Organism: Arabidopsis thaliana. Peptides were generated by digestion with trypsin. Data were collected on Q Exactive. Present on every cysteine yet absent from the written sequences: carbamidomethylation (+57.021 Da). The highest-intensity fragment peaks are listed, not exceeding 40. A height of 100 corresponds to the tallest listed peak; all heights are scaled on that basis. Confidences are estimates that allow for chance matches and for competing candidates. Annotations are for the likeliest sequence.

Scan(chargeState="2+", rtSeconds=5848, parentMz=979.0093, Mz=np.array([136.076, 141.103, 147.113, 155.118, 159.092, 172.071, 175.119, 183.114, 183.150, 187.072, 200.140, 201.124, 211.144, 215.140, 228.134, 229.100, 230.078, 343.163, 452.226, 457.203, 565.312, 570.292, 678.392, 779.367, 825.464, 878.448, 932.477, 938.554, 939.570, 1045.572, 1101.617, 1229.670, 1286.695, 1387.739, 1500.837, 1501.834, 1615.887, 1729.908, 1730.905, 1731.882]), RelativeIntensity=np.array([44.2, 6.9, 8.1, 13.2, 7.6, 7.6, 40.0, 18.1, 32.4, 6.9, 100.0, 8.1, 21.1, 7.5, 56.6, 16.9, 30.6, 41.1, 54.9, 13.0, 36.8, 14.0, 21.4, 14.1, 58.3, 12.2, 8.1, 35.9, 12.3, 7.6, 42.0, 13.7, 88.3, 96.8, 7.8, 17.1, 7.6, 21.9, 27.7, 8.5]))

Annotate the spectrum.
* 136.076 = imm. Y
* 175.119 = y1+
* 200.140 = a2+
* 215.140 = int. LT
* 228.134 = b2+
* 230.078 = int. DN
* 343.163 = b3+
* 452.226 = y4+
* 457.203 = b4+
* 565.312 = y5+
* 570.292 = b5+
* 678.392 = y6+
* 825.464 = y7+
* 938.554 = y8+
* 1101.617 = y9+
* 1229.670 = y10+
* 1286.695 = y11+
* 1387.739 = y12+
* 1500.837 = y13+
* 1729.908 = y15+
* 1730.905 = y15+ isotope

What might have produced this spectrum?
{"NIDNLTGQYIFLLGGYR": "99%"}